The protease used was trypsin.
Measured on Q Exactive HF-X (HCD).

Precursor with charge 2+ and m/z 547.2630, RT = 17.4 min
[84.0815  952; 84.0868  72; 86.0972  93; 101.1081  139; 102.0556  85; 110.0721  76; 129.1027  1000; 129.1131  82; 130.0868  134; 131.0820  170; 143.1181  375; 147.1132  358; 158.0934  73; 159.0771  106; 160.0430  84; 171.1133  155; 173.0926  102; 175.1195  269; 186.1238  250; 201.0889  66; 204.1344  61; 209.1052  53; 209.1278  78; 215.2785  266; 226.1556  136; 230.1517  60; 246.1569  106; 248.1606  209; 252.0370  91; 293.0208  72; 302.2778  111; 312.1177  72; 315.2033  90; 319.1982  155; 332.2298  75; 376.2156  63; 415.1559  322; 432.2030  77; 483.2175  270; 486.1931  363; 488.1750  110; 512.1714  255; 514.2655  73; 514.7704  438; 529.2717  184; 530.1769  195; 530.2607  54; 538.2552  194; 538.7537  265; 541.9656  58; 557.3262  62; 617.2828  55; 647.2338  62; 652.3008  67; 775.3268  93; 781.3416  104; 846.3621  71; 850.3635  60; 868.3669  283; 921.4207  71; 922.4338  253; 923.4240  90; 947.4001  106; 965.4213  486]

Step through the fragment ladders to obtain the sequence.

In neutral form, the 2+ precursor at m/z 547.2630 has a mass of 1092.511 Da.

Take water plus a proton (19.018) as the start and read the y series from the C-terminus:
y1 147.1132: +128.0954 = K
y2 248.1606: +101.0474 = T
y3 319.1982: +71.0376 = A
y? 652.3008: +333.1026 = a gap (could be M(+15.99) + W, in either order)
y? 781.3416: +129.0408 = E
y? 868.3669: +87.0253 = S
y? 965.4213: +97.0544 = P
Gap from the last y ion to MH+: 128.10 = K

Take a proton (1.007) as the start and read the b series from the N-terminus:
b2 226.1556: +225.1483 = a gap (could be K + P, in either order)
b? 775.3268: +549.1712 = unidentified residues
b? 846.3621: +71.0353 = A
b? 947.4001: +101.0380 = T
From the last b ion to the whole peptide (MH+, less water): 128.11 = K

What the steps support is KPSE(333.1026 Da)ATK; they leave the rest open.

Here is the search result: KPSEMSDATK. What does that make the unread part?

MSD weighs 333.099, for the gap of 333.1026.
Peptide mass: 1092.512 Da (calculated).

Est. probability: 99%
Assigned peaks: 84.08 = Imm-K-NH3 | 101.11 = a1 | 102.06 = Imm-E | 129.10 = y1-H2O | 130.09 = y1-NH3 | 147.11 = y1 | 209.13 = b2-NH3 | 226.16 = b2 | 230.15 = y2-H2O | 248.16 = y2 | 319.20 = y3 | 483.22 = y9++ | 538.26 = prec-H2O++ | 538.75 = prec-NH3++ | 647.23 = int. PSEMSD | 652.30 = y6 | 775.33 = b7 | 781.34 = y7 | 846.36 = b8 | 850.36 = y8-H2O | 868.37 = y8 | 947.40 = b9 | 965.42 = y9